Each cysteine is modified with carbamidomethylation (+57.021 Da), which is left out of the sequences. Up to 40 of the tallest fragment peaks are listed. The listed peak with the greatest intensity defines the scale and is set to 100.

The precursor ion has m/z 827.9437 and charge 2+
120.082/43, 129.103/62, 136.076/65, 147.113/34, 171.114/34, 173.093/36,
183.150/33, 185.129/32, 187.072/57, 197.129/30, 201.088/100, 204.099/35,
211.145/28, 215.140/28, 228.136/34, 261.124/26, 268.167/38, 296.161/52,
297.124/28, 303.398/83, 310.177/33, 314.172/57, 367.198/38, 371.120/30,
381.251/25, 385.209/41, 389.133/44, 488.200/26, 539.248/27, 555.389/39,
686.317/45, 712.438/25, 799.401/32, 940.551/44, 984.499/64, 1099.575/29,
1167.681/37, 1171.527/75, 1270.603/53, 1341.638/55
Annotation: 187.072 b2 | 389.133 b4 | 940.551 y9 | 1167.681 y11 | 204.099 y2 | 371.120 b4-H2O | 488.200 b5 | 712.438 y7
Call: ADSDVNIDLKGPLINA
Match confidence: 0.85
Modified residues: none
Chemical formula: C71H119N19O26
Error: +9.3 ppm
Share of listed intensity explained: 18%
Protein match: Voltage-dependent anion-selective channel (porin, Q94920)
Protein positions: 124-139
Protein's organism: Drosophila melanogaster
Precursor neutral mass: 1653.873 Da

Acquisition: The specimen is from Drosophila melanogaster. Digest: trypsin. Note that fragmentation was by HCD.